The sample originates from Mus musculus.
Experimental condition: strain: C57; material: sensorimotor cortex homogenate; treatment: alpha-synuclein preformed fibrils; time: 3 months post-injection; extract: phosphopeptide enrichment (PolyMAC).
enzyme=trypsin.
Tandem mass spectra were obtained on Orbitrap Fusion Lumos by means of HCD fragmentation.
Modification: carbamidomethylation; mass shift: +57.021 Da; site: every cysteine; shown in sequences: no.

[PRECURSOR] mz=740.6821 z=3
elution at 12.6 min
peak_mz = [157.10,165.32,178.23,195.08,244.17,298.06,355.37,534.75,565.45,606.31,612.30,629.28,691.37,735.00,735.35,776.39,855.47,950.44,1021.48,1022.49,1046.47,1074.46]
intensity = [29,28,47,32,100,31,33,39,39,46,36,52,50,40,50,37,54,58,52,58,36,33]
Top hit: KGEGDAAPSEEKAGSAETESAAK (confidence 90%)
Share of listed intensity explained: 40%
Bond coverage: 6 of 22
Precursor neutral mass: 2219.024 Da
Assignments:
y6: 606.31
b7: 629.28
p-NH3 3+: 735.00
y7: 735.35
y10: 950.44
y11: 1021.48
y11 M+1: 1022.49
y22 2+: 1046.47